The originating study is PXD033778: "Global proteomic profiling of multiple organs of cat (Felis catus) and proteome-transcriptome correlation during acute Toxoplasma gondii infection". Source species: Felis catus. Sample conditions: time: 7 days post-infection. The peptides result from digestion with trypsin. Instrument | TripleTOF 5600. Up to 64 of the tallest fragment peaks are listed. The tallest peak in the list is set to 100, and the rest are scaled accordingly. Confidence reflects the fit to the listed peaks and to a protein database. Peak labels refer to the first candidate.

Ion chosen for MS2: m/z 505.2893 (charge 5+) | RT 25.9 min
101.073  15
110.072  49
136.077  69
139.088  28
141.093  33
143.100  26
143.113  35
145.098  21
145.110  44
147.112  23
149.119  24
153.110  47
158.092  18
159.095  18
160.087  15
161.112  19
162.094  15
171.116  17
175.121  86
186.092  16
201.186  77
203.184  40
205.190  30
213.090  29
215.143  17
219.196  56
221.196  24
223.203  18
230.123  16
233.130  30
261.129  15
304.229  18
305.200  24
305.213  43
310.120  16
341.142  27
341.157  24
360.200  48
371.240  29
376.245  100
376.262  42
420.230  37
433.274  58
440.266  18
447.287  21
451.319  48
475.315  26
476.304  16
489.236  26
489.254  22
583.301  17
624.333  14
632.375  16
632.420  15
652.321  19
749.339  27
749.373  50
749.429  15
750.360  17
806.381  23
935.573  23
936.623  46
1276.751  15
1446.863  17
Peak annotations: 136.077 = immonium Y; 158.092 = y1-17; 175.121 = y1; 305.213 = whole tag; 360.200 = y3; 376.245 = b1; 433.274 = b2; 489.236 = y4; 624.333 = int PDQIGI; 936.623 = b4; 1276.751 = b7; 1446.863 = b9
Possible sequences:
- [+304.2054]-AGAK[+304.2054]PDQIGIITPYEGQR, 0.90
Mass error: -0.5 ppm
Cleavages seen: 8 of 17
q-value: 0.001
From protein: Upf1 domain-containing protein (UPF1, A0ABI8AFG5)
Protein positions: 795-812
Measured neutral mass: 2521.410 Da
Order not fixed by the main ion series: A3-K4, P5-Q7, I8-G9, I10-Y14, G16-Q17